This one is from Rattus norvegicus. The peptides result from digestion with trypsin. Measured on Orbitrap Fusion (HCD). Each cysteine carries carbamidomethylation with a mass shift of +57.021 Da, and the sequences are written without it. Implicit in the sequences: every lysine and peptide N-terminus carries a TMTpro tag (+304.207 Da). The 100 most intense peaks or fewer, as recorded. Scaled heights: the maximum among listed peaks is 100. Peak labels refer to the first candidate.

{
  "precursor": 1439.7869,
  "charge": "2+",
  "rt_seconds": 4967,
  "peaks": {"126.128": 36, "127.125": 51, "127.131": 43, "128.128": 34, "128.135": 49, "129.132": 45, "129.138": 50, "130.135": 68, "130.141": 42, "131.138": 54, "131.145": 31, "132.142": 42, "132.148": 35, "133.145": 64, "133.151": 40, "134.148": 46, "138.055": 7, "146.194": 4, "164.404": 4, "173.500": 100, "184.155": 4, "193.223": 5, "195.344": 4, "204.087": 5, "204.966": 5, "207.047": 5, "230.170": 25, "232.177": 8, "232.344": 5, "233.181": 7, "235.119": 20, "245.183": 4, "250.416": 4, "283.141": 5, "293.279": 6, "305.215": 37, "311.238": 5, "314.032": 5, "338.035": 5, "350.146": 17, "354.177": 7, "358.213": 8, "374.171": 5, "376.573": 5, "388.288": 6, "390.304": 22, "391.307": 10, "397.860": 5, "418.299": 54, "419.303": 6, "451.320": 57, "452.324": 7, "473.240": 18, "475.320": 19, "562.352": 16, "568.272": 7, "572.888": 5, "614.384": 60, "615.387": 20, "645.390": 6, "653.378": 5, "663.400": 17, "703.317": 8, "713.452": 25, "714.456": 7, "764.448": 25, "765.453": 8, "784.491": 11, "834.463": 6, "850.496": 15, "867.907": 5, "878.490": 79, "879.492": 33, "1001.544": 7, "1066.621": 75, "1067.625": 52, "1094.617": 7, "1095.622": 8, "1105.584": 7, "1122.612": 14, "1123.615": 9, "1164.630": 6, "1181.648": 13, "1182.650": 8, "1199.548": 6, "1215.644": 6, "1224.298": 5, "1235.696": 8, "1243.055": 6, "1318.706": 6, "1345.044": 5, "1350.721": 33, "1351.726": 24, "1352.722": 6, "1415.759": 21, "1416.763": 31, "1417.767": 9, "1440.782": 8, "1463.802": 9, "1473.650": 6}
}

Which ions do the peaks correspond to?
b(6)+	878.490
y(7)+	1066.621
reporter	130.135
reporter	133.145
y(2)+	614.384
y(1)+	451.320
b(1)+	418.299
reporter	131.138
y(7)+ isotope	1067.625
reporter	127.125
reporter	129.138
reporter	128.135
reporter	134.148
reporter	129.132
reporter	127.131
reporter	132.142
reporter	130.141
reporter	133.151
whole tag	305.215
reporter	126.128
reporter	132.148
reporter	128.128
b(6)+ isotope	879.492
b(10)+	1350.721
reporter	131.145
y(10)+ isotope	1416.763
b(5)+	764.448
y(3)+	713.452
b(10)+ isotope	1351.726
a(1)+	390.304
y(10)+	1415.759
internal PH	235.119
y(2)+ isotope	615.387
b(2)+	475.320
internal PFLD	473.240
internal PHD	350.146
b(4)+	663.400
b(3)+	562.352
a(6)+	850.496
b(8)+	1122.612
y(8)+	1181.648
y(4)+	784.491
a(1)+ isotope	391.307
b(11)+	1463.802
b(8)+ isotope	1123.615
y(10)+ 2nd isotope	1417.767
b(9)+	1235.696
b(5)+ isotope	765.453
a(8)+ isotope	1095.622
y(8)+ isotope	1182.650
internal PFL	358.213
y(3)+ isotope	714.456
internal PNAA	354.177
b(8)-NH3+	1105.584
a(8)+	1094.617
y(1)+ isotope	452.324
b(4)-H2O+	645.390
b(10)+ 2nd isotope	1352.722
y(9)+	1318.706
b(1)+ isotope	419.303
y(8)-NH3+	1164.630
internal PNA	283.141

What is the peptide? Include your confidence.
IGSTTNPFLDIPHDPNAAVYK
P(correct): 99%
Not ruled out: nothing close

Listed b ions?
b1, b2, b3, b4, b5, b6, b8, b9, b10 and b11.

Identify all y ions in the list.
y1, y2, y3, y4, y7, y8, y9 and y10.

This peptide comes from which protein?
Pleckstrin and Sec7 domain containing 3 (Psd3, A0A8I5Y8H6), residues 1016 to 1036.

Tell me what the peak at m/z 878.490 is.
m/z 878.490: b(6)+, the first 6 residues (IGSTTN), charge 1+.